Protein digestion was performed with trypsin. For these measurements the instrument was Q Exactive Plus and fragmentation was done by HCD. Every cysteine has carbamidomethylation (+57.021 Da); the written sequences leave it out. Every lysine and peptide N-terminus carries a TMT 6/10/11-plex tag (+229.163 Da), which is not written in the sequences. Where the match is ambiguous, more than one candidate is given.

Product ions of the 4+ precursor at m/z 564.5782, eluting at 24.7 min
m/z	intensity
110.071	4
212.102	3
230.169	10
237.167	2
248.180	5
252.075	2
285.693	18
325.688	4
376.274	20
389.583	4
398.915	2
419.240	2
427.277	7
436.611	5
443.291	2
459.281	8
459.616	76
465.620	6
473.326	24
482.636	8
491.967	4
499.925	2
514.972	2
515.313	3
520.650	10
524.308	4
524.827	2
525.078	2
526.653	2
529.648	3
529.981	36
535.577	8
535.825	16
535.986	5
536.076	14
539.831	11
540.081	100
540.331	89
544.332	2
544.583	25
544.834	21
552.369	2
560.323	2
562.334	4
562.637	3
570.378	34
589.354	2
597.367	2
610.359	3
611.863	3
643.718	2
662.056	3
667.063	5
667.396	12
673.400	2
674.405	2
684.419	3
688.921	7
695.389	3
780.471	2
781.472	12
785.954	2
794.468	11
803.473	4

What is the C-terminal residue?
Residue: lysine (K).

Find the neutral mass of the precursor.
(m/z − 1.00728) × 4 = 2254.284 Da.

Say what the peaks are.
540.081,p-H3PO4++++
540.331,p-H3PO4++++ 13C
570.378,y3
473.326,y2
376.274,y1
285.693,y3++
781.472,y5
667.396,y4-NH3
794.468,b11-H3PO4++
230.169,cleaved tag
688.921,b9-H3PO4++
436.611,b8+++
562.637,b11+++
684.419,y4
237.167,y2++
589.354,b7-NH3++
398.915,b7+++
419.240,b6++
552.369,y3-H2O
560.323,p-NH3++++
443.291,b2

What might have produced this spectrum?
GRPPAEKLS(+79.97)PNPPK
Probability correct: 0.99

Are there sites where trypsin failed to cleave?
1 skipped, after K7.

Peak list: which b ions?
b2, b6, b7, b8 and b11.

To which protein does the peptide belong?
Probable global transcription activator SNF2L2 isoform X1 (smarca2, A0AC58JHM7), residues 1371 to 1384.